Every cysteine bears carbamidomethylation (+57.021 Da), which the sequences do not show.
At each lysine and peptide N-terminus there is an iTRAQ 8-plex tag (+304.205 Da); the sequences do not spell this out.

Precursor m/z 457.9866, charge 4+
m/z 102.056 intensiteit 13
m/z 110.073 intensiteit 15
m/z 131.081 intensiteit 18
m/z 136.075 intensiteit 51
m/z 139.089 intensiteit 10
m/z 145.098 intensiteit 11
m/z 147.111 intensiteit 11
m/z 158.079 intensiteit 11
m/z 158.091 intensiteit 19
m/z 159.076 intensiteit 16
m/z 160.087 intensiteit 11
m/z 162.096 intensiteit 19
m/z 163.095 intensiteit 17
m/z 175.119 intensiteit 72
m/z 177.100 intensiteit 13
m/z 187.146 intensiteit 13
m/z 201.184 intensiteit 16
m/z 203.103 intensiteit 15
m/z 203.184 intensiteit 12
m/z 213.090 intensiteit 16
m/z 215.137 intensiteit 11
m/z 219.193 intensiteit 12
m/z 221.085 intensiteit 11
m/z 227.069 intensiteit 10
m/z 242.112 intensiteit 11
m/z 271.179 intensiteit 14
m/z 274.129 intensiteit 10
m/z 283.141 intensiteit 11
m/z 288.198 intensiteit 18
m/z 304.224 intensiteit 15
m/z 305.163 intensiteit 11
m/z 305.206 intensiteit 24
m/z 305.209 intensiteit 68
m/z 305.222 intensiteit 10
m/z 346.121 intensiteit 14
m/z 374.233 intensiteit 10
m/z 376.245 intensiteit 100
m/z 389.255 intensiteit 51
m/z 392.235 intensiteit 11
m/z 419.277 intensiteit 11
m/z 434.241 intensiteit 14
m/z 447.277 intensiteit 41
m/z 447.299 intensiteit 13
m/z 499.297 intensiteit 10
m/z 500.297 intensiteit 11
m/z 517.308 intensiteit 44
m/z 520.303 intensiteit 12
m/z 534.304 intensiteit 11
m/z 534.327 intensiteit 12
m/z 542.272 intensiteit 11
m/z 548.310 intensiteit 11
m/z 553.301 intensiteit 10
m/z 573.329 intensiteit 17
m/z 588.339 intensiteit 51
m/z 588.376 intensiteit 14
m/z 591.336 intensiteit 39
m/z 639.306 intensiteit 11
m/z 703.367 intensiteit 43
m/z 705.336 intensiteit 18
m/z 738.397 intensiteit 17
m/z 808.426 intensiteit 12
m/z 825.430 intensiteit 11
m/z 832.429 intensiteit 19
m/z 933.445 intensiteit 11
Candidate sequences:
1. AASGFSATEDAQTLR - near certain, 99%
Modifications: only the fixed ones
Formula: C70[13C]7H125N22[15N]O28
Calculated monoisotopic mass: 1827.9270 Da
Precursor mass error: -5.3 ppm
Explained intensity: 57%
Bond coverage: 14 of 14
Protein's organism: Felis catus
Neutral mass: 1827.917 Da
Order taken from the database: none
Ion assignments: 131.08 [int(AS-28)], 158.09 [y1-17], 159.08 [int(AS)], 175.12 [y1], 215.14 [int(TL)], 271.18 [y2-17], 288.20 [y2], 305.21 [tag ion], 346.12 [int(TED)], 376.25 [b1], 389.26 [y3], 447.28 [b2], 499.30 [y4-18], 517.31 [y4], 534.33 [b3], 573.33 [b4-18], 588.34 [y5], 591.34 [b4], 639.31 [y12-18(2+)], 703.37 [y6], 738.40 [b5], 825.43 [b6], 832.43 [y7], 933.45 [y8]

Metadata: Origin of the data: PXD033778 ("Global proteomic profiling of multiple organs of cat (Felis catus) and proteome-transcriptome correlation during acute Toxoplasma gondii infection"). The analysed material came from Felis catus. Conditions of this sample: time: 7 days post-infection. Digestion was done with trypsin. The spectra were recorded on TripleTOF 5600.